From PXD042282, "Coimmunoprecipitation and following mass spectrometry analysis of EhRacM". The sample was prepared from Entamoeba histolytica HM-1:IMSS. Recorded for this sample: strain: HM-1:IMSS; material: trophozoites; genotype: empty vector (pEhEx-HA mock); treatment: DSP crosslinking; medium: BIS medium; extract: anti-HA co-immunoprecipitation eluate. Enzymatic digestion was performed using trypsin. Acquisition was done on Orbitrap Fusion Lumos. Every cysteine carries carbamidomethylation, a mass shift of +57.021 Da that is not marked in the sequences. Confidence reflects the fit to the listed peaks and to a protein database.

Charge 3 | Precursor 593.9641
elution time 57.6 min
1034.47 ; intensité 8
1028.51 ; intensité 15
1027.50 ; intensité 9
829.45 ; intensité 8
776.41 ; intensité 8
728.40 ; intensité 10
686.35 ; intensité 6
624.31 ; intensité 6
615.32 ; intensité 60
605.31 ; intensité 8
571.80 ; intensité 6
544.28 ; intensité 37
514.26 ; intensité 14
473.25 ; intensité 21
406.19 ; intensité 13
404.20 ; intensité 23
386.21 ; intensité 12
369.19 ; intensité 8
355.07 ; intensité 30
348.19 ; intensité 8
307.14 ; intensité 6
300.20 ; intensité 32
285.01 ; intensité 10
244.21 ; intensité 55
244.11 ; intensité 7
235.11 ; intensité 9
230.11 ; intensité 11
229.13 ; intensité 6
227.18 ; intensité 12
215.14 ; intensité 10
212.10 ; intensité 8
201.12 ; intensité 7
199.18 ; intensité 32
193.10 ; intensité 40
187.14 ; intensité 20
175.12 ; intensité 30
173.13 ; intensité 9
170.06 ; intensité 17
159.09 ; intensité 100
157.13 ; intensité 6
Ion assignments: y1+ at 175.12 | y3+ at 386.21 | y4+ at 473.25 | y5+ at 544.28 | y6+ at 615.32 | y7+ at 728.40 | y8+ at 829.45 | b2+ at 227.18 | y3-NH3+ at 369.19 | b9-H2O+ at 1034.47 | a2+ at 199.18 | internal AAS-H2O at 212.10 | internal AAS at 230.11
Putative peptide: LLSDETYETIAASPNR
ID confidence: confident, 99%
Also possible: none in contention
Modifications: none
Chemical formula: C76H122N20O29
Calculated mass: 1778.8687 Da
Precursor mass error: +1.0 ppm
Share of listed intensity explained: 35%
Backbone bonds with an ion: 8 of 15
Protein's organism: Entamoeba histolytica
Order not shown by the fragments: S3-E8, P14-N15